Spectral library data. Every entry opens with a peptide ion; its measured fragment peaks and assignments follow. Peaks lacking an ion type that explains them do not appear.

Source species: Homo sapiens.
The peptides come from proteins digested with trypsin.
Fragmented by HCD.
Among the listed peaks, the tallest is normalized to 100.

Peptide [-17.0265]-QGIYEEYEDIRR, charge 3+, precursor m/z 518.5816
112.087 : 2 [imm R-NH3],
136.076 : 40 [imm Y],
141.066 : 13 [a2],
169.062 : 35 [b2],
175.120 : 18 [y1],
201.124 : 31 [int. DI-CO],
222.657 : 10 [y3++],
229.119 : 18 [int. DI],
254.151 : 28 [a3],
259.093 : 2 [int. EE],
265.119 : 13 [b3-NH3],
280.170 : 2 [y4++],
282.147 : 5 [b3],
293.114 : 10 [int. YE],
314.197 : 1 [y2-NH3],
344.692 : 1 [y5++],
404.147 : 1 [int. YEE-H2O],
408.142 : 1 [int. YED],
422.157 : 5 [int. YEE],
424.868 : 1 [y9+++],
426.224 : 14 [y6++],
427.282 : 2 [y3-NH3],
444.306 : 8 [y3],
481.740 : 6 [y7-H2O++],
490.746 : 24 [y7++],
512.911 : 1 [parent-NH3+++],
542.308 : 3 [y4-NH3],
546.263 : 11 [y8-H2O++],
555.267 : 39 [y8++],
559.333 : 2 [y4],
627.793 : 2 [y9-H2O++],
628.282 : 2 [y9-NH3++],
636.799 : 100 [y9++],
671.348 : 3 [y5-NH3],
688.380 : 1 [y5],
693.341 : 4 [y10++],
834.418 : 3 [y6-NH3],
851.438 : 2 [y6],
963.455 : 4 [y7-NH3],
980.489 : 1 [y7]
Est. probability: 0.99

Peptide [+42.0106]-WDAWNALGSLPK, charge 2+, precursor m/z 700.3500
129.102 : 42 [y1-H2O],
130.086 : 17 [y1-NH3],
147.113 : 26 [y1],
159.092 : 34 [imm W],
201.102 : 49 [a1],
226.155 : 22 [y2-H2O],
229.098 : 3 [b1],
240.134 : 6 [int. LGS-H2O],
242.150 : 6 [int. ALG],
244.166 : 100 [y2],
258.145 : 5 [int. LGS],
299.171 : 6 [int. NAL],
326.113 : 49 [b2-H2O],
344.121 : 12 [b2],
357.249 : 7 [y3],
372.168 : 12 [int. AWN],
397.150 : 26 [b3-H2O],
415.161 : 7 [b3],
444.283 : 6 [y4],
501.303 : 25 [y5],
614.388 : 14 [y6],
685.428 : 11 [y7],
697.274 : 7 [b5-H2O],
768.306 : 11 [b6-H2O],
799.471 : 16 [y8],
985.542 : 6 [y9],
1056.579 : 8 [y10],
1171.608 : 6 [y11]
Est. probability: 0.90

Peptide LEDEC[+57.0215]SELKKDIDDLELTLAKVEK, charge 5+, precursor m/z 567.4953
102.055 : 42 [imm E],
129.102 : 48 [y1-H2O],
130.086 : 18 [y1-NH3],
133.043 : 18 [imm C(cam)],
147.112 : 22 [y1],
199.071 : 12 [int. SE-H2O],
200.139 : 7 [int. AK],
201.123 : 16 [int. DI-CO],
215.139 : 100 [a2],
217.082 : 32 [int. SE],
227.066 : 10 [int. ED-H2O],
229.118 : 11 [int. DI],
243.133 : 44 [b2],
245.076 : 20 [int. ED],
258.145 : 8 [y2-H2O],
276.155 : 6 [y2],
287.681 : 4 [y5++],
344.145 : 5 [int. DID],
344.223 : 6 [y6++],
357.212 : 4 [y3-H2O],
358.161 : 8 [b3],
359.100 : 2 [int. EC[+57.0215]S-H2O],
375.223 : 16 [y3],
377.112 : 5 [int. EC[+57.0215]S],
394.747 : 20 [y7++],
405.107 : 6 [int. DEC[+57.0215]],
412.290 : 5 [int. LAKV],
451.289 : 11 [y8++],
503.318 : 12 [y4],
506.805 : 7 [y9-H2O++],
515.811 : 6 [y9++],
556.345 : 2 [y5-H2O],
572.351 : 5 [y10++],
574.355 : 37 [y5],
629.864 : 5 [y11++],
687.378 : 5 [y12++],
687.437 : 31 [y6],
729.738 : 5 [y19+++],
783.082 : 6 [y20+++],
783.416 : 9 [y20+++ isotope],
788.486 : 35 [y7],
836.870 : 5 [b14-H2O++],
845.873 : 9 [b14++],
901.569 : 17 [y8],
966.931 : 4 [b16++],
1030.609 : 5 [y9]
Est. probability: 0.99

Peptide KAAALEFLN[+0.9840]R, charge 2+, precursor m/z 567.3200
120.081 : 11 [imm F],
143.081 : 3 [int. AA],
157.133 : 5 [int. AL-CO],
158.092 : 4 [y1-NH3],
172.144 : 2 [a2],
175.119 : 49 [y1],
182.129 : 9 [b2-H2O],
183.113 : 13 [b2-NH3],
185.128 : 5 [int. AL],
200.139 : 15 [b2],
214.118 : 5 [int. AAA],
215.139 : 18 [int. LE-CO],
243.133 : 3 [int. LE],
243.182 : 2 [a3],
253.166 : 7 [b3-H2O],
254.149 : 6 [b3-NH3],
271.176 : 9 [b3],
273.118 : 3 [y2-NH3],
290.146 : 4 [y2],
314.217 : 5 [a4],
325.187 : 6 [b4-NH3],
342.213 : 11 [b4],
385.210 : 2 [int. AALE],
386.205 : 3 [y3-NH3],
390.203 : 3 [int. LEF],
403.231 : 6 [y3],
427.302 : 5 [a5],
455.297 : 7 [b5],
533.277 : 2 [y4-NH3],
550.298 : 29 [y4],
558.313 : 5 [parent-H2O++],
558.807 : 21 [parent-NH3++],
584.344 : 5 [b6],
661.328 : 4 [y5-H2O],
679.341 : 40 [y5],
714.381 : 4 [b7-NH3],
731.409 : 3 [b7],
792.424 : 48 [y6],
863.462 : 43 [y7],
934.498 : 100 [y8],
959.522 : 5 [b9],
1005.535 : 99 [y9]
Est. probability: 0.99